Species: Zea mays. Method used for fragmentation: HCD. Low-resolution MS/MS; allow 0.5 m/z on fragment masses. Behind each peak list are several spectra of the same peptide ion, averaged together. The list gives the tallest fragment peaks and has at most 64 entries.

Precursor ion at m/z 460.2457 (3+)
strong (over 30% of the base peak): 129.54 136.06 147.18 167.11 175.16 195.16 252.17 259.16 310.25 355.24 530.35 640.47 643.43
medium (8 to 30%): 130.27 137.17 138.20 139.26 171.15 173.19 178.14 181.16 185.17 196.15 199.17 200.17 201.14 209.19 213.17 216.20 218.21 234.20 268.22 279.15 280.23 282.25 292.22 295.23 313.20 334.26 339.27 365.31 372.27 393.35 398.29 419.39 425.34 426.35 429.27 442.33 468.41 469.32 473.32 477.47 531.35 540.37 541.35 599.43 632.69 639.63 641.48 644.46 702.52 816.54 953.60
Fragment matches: 147.18 = y(1) +K, 218.21 = y(2) +A, 355.24 = y(3) +H, 178.14 = y(3) 2+, 468.41 = y(4) +I, 702.52 = y(6) +SF, 816.54 = y(7) +N, 953.60 = y(8) +H, 477.47 = y(8) 2+, 199.17 = b(2) +PT, 313.20 = b(3) +N, 426.35 = b(4) +L, 282.25 = b(5) 2+ +H, 339.27 = b(6) 2+ +N, 200.17 = y(2)-H2O, 181.16 = b(2)-H2O, 295.23 = b(3)-H2O, 171.15 = a(2), 398.29 = a(4)
Candidate: PTNLHNSFIHAK - confident